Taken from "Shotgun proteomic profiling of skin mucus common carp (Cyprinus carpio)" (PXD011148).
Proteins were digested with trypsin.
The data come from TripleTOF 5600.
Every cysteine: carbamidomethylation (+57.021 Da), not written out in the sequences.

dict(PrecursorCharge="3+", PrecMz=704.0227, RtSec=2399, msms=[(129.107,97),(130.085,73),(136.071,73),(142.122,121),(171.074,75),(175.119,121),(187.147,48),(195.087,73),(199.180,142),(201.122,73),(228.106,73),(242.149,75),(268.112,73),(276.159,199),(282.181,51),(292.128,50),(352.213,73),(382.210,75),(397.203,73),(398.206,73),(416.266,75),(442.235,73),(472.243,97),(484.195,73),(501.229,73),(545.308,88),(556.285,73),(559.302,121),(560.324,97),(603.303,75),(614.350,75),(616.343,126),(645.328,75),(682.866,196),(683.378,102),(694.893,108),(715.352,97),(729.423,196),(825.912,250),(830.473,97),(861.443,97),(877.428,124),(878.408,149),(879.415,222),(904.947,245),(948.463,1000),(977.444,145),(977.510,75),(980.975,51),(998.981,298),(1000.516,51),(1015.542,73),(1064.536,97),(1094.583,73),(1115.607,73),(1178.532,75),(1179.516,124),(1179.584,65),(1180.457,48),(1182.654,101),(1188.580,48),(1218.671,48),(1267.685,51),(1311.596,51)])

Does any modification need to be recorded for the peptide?
No, nothing to report.

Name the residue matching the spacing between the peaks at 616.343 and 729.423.
Gap 113.080: leucine or isoleucine (L/I), residue mass 113.084.

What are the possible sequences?
LTSSAGNDNRYTTLAEQLR
How sure: 99%

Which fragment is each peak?
175.119 y1 +R, 416.266 y3 +QL, 545.308 y4 +E, 616.343 y5 +A, 729.423 y6 +L, 830.473 y7 +T, 1094.583 y9 +YT, 682.866 y11²⁺ +NR, 825.912 y14²⁺ +GND, 904.947 y16²⁺ +SA, 948.463 y17²⁺ +S, 998.981 y18²⁺ +T, 442.235 b5-H2O, 187.147 a2, 242.149 internal QL

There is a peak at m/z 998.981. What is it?
Peak at m/z 998.981, assigned y18²⁺: the last 18 residues (TSSAGNDNRYTTLAEQLR), charge 2+.

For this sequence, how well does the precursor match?
+0.6 ppm, based on a calculated m/z of 704.0223.

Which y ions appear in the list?
y1, y3, y4, y5, y6, y7, y9, y11, y14, y16, y17 and y18.